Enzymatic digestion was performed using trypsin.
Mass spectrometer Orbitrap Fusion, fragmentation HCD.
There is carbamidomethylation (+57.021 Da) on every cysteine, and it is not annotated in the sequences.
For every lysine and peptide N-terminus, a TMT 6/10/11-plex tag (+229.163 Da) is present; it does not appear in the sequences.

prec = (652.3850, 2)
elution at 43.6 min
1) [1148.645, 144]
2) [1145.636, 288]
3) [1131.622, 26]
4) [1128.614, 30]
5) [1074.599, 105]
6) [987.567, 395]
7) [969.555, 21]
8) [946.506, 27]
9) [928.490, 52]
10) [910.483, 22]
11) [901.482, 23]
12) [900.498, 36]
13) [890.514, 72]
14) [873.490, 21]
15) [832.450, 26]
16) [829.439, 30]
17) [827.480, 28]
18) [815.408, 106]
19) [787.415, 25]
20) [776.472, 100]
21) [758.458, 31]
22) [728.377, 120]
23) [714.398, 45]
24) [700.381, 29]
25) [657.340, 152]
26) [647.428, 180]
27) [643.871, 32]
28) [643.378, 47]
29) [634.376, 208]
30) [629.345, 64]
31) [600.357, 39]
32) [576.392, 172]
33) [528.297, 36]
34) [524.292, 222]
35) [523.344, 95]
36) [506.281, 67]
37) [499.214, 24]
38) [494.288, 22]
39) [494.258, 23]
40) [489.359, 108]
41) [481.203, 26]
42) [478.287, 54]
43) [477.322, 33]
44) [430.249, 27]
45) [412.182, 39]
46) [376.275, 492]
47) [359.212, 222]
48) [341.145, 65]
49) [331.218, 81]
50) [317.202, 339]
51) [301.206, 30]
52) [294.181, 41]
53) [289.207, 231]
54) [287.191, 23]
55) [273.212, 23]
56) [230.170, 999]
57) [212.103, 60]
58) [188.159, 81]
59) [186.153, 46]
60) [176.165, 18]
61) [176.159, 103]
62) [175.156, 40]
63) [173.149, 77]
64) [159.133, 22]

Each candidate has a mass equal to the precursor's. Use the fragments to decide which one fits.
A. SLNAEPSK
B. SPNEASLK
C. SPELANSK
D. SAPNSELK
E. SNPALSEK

Choose B, SPNEASLK. Matching the b and y ions to the spectrum gives 5 for A, 14 for B, 6 for C, 7 for D and 7 for E.

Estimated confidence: confident
Matched peaks: 212.103 PN internal; 230.170 whole tag; 289.207 a(1); 317.202 b(1); 341.145 PNE internal; 376.275 y(1); 412.182 PNEA internal; 489.359 y(2); 494.288 y(7)^2; 499.214 PNEAS internal; 528.297 b(3); 576.392 y(3); 629.345 a(4); 643.378 precursor-H2O^2; 643.871 precursor-NH3^2; 647.428 y(4); 657.340 b(4); 700.381 a(5); 728.377 b(5); 758.458 y(5)-H2O; 776.472 y(5); 787.415 a(6); 815.408 b(6); 873.490 y(6)-NH3; 890.514 y(6); 900.498 a(7); 910.483 b(7)-H2O; 928.490 b(7); 969.555 y(7)-H2O; 987.567 y(7)